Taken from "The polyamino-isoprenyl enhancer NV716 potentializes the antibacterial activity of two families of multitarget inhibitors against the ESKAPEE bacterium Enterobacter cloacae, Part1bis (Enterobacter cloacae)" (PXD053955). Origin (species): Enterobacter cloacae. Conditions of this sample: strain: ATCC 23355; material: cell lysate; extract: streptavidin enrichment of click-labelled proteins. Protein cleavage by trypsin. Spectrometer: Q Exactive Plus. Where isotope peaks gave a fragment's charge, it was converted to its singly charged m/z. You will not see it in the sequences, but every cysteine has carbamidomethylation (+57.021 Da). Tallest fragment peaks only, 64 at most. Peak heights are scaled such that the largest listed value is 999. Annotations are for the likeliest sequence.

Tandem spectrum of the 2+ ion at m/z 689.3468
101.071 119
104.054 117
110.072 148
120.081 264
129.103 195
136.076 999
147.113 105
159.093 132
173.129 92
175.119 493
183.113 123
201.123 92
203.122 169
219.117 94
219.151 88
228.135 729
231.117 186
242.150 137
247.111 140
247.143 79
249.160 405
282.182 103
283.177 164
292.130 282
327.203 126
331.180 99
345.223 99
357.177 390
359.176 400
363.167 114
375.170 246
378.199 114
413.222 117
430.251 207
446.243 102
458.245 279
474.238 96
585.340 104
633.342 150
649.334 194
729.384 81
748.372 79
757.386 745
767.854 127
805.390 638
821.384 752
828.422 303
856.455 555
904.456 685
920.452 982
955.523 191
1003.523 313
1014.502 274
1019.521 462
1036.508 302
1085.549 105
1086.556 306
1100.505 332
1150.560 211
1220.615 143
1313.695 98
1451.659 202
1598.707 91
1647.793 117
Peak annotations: 175.12: y_1, 649.33: y_5, 821.38: y_7, 920.45: y_8, 1019.52: y_9, 1150.56: y_10, 228.14: b_3, 359.18: b_4, 458.25: b_5, 828.42: b_9, 585.34: y_5-CH4SO, 757.39: y_7-CH4SO, 856.46: y_8-CH4SO, 955.52: y_9-CH4SO, 101.07: a_2, 331.18: a_4, 430.25: a_5, 104.05: imm M
Sequence: AGVMVVGDVM[+15.9949]LDR
ID confidence: 80%
Runners-up: AGVM[+15.9949]VVGDVMLDR, 20%
The fragments leave the site open.